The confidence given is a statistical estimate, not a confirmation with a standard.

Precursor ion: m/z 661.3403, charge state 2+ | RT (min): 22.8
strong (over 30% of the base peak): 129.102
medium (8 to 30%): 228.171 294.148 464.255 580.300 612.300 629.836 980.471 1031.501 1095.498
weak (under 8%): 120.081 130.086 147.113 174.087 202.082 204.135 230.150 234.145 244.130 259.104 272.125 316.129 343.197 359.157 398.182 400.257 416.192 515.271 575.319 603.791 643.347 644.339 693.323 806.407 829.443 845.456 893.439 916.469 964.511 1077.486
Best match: NSGVTW(ox)DTLKGK, less likely, 35%; something unlisted, more likely than not, 65%
Ion assignments: 147.113 [y1], 204.135 [y2], 964.511 [y8], 202.082 [b2], 259.104 [b3], 129.102 [y1-H2O], 130.086 [y1-NH3], 845.456 [y7-H2O], 174.087 [a2]

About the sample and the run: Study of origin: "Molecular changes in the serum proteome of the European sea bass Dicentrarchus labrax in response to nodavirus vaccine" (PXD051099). This one is from Dicentrarchus labrax. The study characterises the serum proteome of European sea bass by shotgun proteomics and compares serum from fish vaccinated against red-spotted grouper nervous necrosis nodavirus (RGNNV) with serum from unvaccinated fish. Recorded for this sample: material: blood serum. The proteins were cleaved with trypsin. Data were collected on Orbitrap Exploris 480.